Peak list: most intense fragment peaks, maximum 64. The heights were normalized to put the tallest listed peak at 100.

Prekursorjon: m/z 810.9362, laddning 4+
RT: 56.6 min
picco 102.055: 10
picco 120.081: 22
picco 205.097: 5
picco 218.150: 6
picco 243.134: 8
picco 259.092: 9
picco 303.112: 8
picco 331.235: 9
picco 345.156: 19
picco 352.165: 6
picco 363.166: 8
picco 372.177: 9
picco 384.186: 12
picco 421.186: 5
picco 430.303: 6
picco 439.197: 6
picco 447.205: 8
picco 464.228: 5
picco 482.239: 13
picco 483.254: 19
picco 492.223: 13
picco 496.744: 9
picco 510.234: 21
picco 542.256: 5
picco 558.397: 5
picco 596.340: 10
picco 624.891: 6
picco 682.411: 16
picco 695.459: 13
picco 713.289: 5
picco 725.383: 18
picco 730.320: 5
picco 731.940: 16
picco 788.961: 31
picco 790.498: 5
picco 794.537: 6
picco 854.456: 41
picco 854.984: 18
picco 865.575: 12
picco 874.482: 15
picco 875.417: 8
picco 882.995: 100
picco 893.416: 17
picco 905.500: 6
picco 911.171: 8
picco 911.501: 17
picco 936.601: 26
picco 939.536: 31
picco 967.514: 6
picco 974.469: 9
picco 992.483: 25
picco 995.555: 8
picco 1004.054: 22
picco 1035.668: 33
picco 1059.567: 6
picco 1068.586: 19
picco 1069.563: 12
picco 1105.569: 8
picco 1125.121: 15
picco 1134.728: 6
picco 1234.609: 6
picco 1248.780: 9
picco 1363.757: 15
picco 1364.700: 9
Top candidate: FGFSAPGTQVLEELGMNVDNVVAAVHKVLAK
Confidence in the match: near certain, 99%
Mods: none; Elemental formula: C146H234N38O43S; Calculated mass: 3239.7013 Da; Error: +4.4 ppm; Protein: Transketolase (Amuc_0530, B2UNZ8); Protein positions: 647-677
Labelled peaks:
102.055,imm E
120.081,imm F
205.097,b2
218.150,y2
243.134,int. LE
259.092,int. EE
303.112,int. GMN
331.235,y3
352.165,b3
363.166,int. GFSA
372.177,int. LEE
384.186,int. PGTQ
421.186,b4-H2O
430.303,y4
439.197,b4
482.239,a5
483.254,int. PGTQV
492.223,b5-H2O
510.234,b5
558.397,y5
596.340,int. PGTQVL
624.891,y12++
682.411,y13++
695.459,y6
731.940,y14++
788.961,y15++
874.482,y17-NH3++
882.995,y17++
893.416,b9
911.171,y26+++
911.501,y26+++ isotope
936.601,y9
939.536,y18++
974.469,b10-H2O
992.483,b10
995.555,y19-NH3++
1004.054,y19++
1035.668,y10
1059.567,y20-H2O++
1068.586,y20++
1105.569,b11
1125.121,y21++
1134.728,y11
1234.609,b12
1248.780,y12

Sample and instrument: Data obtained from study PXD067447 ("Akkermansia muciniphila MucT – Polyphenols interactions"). Species: Akkermansia muciniphila ATCC BAA-835. Conditions of this sample: strain: MucT (ATCC BAA-835); material: cells; medium: basal medium; treatment: vehicle control; time: 21 h. Proteins were cut into peptides with trypsin. Instrument: Orbitrap Exploris 480 (fragmentation by HCD).